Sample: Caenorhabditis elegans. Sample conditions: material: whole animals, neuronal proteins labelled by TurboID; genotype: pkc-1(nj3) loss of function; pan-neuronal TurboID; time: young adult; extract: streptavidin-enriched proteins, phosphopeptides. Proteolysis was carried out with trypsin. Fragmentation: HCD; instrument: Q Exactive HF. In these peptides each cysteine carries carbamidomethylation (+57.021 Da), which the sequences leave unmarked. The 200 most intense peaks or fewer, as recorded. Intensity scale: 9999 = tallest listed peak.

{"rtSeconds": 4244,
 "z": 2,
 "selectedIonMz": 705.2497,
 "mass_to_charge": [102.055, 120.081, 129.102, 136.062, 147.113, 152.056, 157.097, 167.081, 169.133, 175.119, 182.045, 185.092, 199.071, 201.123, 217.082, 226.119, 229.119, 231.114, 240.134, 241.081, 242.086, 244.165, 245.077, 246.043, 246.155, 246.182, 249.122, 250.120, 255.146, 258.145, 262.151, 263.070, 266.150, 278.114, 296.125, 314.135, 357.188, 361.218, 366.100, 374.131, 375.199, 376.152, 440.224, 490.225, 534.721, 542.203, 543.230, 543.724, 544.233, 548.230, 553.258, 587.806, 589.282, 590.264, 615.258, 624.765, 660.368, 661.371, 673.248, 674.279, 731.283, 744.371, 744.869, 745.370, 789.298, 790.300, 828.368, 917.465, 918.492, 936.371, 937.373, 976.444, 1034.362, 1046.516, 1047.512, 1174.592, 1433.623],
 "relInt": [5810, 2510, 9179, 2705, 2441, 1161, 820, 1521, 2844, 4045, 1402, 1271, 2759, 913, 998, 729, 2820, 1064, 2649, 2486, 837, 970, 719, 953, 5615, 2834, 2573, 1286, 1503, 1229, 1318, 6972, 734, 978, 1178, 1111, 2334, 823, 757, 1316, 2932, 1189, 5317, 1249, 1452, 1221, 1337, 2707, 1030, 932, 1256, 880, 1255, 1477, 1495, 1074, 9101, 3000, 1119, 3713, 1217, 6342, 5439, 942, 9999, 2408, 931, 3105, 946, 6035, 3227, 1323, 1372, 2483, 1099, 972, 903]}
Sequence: IDM[Oxidation]FDS[Phospho]DDEAR
Confidence in the match: high
Chemical formula: C53H81N14O27PS | Mass error: -0.4 ppm | Explained intensity: 33% | Backbone bonds with an ion: 6 of 10 | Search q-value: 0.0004
Peak labels: 789.298 y7-H3PO4, 936.371 y8-H3PO4, 102.055 imm. E, 246.155 y2, 175.119 y1, 674.279 y6-H3PO4, 937.373 y8-H3PO4 13C, 375.199 y3, 229.119 b2, 120.081 imm. F, 790.300 y7-H3PO4 13C, 357.188 y3-H2O, 1034.362 y8, 490.225 y4, 542.203 y9-H3PO4++, 376.152 b3, 673.248 parent-CH4SO++, 201.123 a2